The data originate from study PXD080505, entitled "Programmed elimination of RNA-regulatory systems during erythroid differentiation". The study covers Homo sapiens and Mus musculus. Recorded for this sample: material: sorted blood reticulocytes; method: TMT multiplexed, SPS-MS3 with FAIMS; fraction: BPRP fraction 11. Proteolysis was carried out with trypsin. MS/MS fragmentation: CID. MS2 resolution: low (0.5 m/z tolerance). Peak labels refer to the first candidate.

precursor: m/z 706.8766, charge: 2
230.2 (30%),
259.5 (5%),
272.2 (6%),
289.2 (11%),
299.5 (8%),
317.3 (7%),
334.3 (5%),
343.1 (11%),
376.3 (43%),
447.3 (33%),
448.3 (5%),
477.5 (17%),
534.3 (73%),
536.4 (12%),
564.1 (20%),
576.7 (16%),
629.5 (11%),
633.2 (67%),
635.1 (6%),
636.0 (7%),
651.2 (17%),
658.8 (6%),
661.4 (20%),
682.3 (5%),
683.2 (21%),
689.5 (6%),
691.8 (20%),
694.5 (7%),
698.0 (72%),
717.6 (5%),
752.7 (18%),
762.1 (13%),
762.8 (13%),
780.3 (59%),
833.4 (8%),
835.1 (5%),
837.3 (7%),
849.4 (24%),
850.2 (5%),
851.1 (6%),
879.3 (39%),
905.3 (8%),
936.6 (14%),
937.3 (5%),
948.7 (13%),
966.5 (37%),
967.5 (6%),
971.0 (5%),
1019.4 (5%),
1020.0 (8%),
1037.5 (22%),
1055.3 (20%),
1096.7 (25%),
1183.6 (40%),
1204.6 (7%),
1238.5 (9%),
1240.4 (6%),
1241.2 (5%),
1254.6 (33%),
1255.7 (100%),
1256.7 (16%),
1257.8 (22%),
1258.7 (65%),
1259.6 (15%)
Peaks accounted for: {"376.3": "y1 +K(+229.16)", "447.3": "y2 +A", "534.3": "y3 +S", "633.2": "y4 +V", "849.4": "y6 +SE", "936.6": "y7 +S", "1096.7": "y8 +C(+57.02)", "477.5": "b2 +(+229.16)-SC(+57.02)", "564.1": "b3 +S", "651.2": "b4 +S", "780.3": "b5 +E", "879.3": "b6 +V", "966.5": "b7 +S", "1037.5": "b8 +A", "1019.4": "b8-H2O", "289.2": "a1", "536.4": "a3", "698.0": "parent-H2O++", "448.3": "y2 13C", "967.5": "b7 13C"}
Candidate peptides: {"(+229.16)-SC(+57.02)SSEVSAK(+229.16)": "99%"}
Mods: a TMT 6/10/11-plex tag on the N-terminus, carbamidomethylation on C2 and a TMT 6/10/11-plex tag on K9; Molecular formula: C52[13C]8H103N13[15N]2O21S; Bonds covered: 8 of 8; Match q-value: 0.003; Measured neutral mass: 1411.739 Da; Peptide ends: one end was not made by the enzyme; Order not shown by the fragments: none